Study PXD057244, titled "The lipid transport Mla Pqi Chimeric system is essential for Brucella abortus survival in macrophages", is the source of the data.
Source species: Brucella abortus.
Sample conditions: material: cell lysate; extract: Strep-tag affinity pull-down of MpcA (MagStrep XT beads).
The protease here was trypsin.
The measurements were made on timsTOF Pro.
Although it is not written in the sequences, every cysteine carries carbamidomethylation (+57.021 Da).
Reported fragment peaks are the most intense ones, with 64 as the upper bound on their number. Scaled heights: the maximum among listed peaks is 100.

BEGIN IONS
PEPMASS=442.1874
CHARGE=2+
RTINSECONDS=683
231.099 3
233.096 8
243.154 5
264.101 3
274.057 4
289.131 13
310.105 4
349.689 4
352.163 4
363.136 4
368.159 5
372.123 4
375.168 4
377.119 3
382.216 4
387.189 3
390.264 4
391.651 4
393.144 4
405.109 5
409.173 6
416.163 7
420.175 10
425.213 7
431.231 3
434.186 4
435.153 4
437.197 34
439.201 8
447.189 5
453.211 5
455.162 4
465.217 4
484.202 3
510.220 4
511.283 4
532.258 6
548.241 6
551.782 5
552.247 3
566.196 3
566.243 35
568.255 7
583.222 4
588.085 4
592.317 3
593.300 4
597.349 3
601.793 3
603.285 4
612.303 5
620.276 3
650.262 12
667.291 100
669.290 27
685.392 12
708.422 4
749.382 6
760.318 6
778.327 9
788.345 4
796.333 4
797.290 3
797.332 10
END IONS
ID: SETEMMR (prob. 98%)
PTMs: none; Calculated monoisotopic mass: 882.3575 Da; Share of listed intensity explained: 45%; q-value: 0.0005; Source protein: Glycine dehydrogenase (decarboxylating) (gcvP, P62920); Organism: Brucella abortus; Stretches of unproven order: M5-R7
Peaks accounted for:
- internal ET, 231.099
- y2-17, 289.131
- y3-17, 420.175
- y3, 437.197
- y4-18, 548.241
- y4, 566.243
- y5-17, 650.262
- y5, 667.291
- y6-18, 778.327
- y6, 796.333